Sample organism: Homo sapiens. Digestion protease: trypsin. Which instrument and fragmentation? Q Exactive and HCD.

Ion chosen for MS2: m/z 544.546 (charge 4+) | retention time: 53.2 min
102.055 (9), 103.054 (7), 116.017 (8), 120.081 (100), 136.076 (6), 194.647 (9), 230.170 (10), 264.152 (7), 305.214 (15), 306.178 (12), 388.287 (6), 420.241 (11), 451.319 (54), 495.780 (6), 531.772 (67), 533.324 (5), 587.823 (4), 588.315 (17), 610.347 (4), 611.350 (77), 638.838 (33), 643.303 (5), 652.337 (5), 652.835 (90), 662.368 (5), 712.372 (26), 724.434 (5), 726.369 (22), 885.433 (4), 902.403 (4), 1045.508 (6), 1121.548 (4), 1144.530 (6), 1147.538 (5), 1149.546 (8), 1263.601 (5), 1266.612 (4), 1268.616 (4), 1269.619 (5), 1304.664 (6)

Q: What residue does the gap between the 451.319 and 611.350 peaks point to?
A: Measured gap 160.031 versus residue mass 160.031: a match to cysteine (C) with carbamidomethylation.

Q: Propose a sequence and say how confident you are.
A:
1. (+304.21)-DIEREDIEFIC(+57.02)K(+304.21), 99%

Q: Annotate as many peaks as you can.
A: {"y1": 451.319, "y2": 611.350, "y2++": 306.178, "y3": 724.434, "b1": 420.241, "b2": 533.324, "b3": 662.368, "b6++": 531.772, "b7++": 588.315, "b8": 1304.664, "b8++": 652.835, "b9++": 726.369, "b6-NH3": 1045.508, "imm. E": 102.055, "imm. F": 120.081, "tag ion": 305.214}

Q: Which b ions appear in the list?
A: b1, b2, b3, b6, b7, b8 and b9.

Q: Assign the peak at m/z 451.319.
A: The signal at m/z 451.319 corresponds to y1, namely the last residue (K), charge 1+.

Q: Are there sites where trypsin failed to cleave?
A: The enzyme failed to cut after R4, giving a count of 1.